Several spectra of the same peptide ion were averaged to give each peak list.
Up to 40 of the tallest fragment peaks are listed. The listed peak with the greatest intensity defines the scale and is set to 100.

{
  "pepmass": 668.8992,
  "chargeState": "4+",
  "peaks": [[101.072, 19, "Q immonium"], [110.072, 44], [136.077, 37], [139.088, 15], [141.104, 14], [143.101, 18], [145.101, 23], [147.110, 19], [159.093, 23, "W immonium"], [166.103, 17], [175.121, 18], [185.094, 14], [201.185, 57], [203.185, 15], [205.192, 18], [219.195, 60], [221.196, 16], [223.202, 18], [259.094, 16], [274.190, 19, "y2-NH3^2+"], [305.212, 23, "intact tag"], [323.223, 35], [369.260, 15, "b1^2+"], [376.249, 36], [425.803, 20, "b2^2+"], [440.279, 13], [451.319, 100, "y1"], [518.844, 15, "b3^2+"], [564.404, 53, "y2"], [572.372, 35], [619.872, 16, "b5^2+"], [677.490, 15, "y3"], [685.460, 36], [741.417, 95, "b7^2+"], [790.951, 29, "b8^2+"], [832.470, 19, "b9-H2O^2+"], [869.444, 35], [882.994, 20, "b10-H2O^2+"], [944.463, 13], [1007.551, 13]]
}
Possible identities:
1) [iTRAQ8plex]-K[iTRAQ8plex]LWSDQDVTTAAALLK[iTRAQ8plex]	99%
Modified residues: an iTRAQ 8-plex tag on the N-terminus, an iTRAQ 8-plex tag on K1 and an iTRAQ 8-plex tag on K16
Elemental formula: C100[13C]21H202N29[15N]3O34
Calculated mass: 2671.5677 Da
Matched intensity: 43%
Bonds covered: 9 of 15
Source protein: Protein HemX (hemX, P09127)
Position in protein: 148-163
Protein's organism: Escherichia coli
Order taken from the database: S4-D5, Q6-D7, T9-A13

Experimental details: The sample material stems from Escherichia coli. Frag. method: HCD.